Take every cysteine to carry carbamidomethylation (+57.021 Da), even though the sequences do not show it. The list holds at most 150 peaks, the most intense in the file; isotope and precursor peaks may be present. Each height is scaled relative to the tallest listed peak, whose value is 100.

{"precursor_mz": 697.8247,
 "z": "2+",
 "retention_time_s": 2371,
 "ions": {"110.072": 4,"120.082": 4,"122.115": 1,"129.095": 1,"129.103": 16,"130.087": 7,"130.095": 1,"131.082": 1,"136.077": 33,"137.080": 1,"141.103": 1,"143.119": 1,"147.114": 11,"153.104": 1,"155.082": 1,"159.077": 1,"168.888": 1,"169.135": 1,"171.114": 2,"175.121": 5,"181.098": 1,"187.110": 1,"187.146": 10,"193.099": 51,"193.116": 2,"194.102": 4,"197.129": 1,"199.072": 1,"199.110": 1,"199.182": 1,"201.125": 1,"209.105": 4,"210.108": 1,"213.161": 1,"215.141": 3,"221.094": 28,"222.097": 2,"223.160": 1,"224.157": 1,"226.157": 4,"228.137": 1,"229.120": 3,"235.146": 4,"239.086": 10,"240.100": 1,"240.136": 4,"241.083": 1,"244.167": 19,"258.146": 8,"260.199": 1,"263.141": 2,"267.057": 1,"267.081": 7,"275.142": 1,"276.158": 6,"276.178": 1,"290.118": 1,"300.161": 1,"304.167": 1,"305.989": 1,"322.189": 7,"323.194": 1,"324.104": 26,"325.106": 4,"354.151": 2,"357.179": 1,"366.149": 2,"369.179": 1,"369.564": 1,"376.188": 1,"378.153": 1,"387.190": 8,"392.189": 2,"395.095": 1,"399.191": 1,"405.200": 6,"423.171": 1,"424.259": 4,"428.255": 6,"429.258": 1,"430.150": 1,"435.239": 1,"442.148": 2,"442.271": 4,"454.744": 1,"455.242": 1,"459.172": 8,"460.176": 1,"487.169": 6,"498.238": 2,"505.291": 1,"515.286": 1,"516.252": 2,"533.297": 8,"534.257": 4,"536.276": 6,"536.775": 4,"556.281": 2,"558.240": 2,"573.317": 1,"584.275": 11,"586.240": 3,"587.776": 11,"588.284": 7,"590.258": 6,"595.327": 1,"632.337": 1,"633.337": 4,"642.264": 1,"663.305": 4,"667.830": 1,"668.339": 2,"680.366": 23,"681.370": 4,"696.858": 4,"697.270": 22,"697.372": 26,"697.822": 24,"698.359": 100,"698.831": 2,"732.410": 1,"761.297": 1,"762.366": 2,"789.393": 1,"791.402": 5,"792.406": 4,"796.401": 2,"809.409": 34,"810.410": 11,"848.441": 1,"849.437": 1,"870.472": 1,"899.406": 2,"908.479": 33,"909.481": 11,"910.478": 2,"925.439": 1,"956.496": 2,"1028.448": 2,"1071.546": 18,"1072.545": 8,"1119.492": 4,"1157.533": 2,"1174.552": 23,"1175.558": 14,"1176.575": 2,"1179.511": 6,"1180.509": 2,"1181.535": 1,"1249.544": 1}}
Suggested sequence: YCYVEFKEEK
Match confidence: 99%
PTMs: only the fixed ones | Calculated mass: 1393.6224 Da | Mass error: +8.9 ppm | Intensity explained: 42% | Bond coverage: 8 of 9 | Organism: Homo sapiens | Neutral mass: 1393.635 Da | Stretches of unproven order: Y1-C2
Identified fragments:
147.114: y1
276.158: y2
405.200: y3
533.297: y4
680.366: y5
809.409: y6
908.479: y7
454.744: y7²⁺
1071.546: y8
536.276: y8²⁺
324.104: b2
487.169: b3
586.240: b4
1119.492: b8
129.103: y1-H2O
130.087: y1-NH3
258.146: y2-H2O
387.190: y3-H2O
515.286: y4-H2O
791.402: y6-H2O
459.172: a3
558.240: a4
697.822: parent²⁺
201.125: int. VE-CO
229.120: int. VE
235.146: int. YV-CO
263.141: int. YV
376.188: int. VEF
423.171: int. CYV
534.257: int. EFKE
120.082: Imm-F
136.077: Imm-Y
137.080: Imm-Y+i
325.106: b2+i
455.242: y7²⁺+i
460.176: a3+i
536.775: y8²⁺+i
681.370: y5+i
792.406: y6-H2O+i
810.410: y6+i
909.481: y7+i
910.478: y7+2i
1072.545: y8+i

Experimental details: The sample material stems from Homo sapiens. Peptide fragmentation: HCD.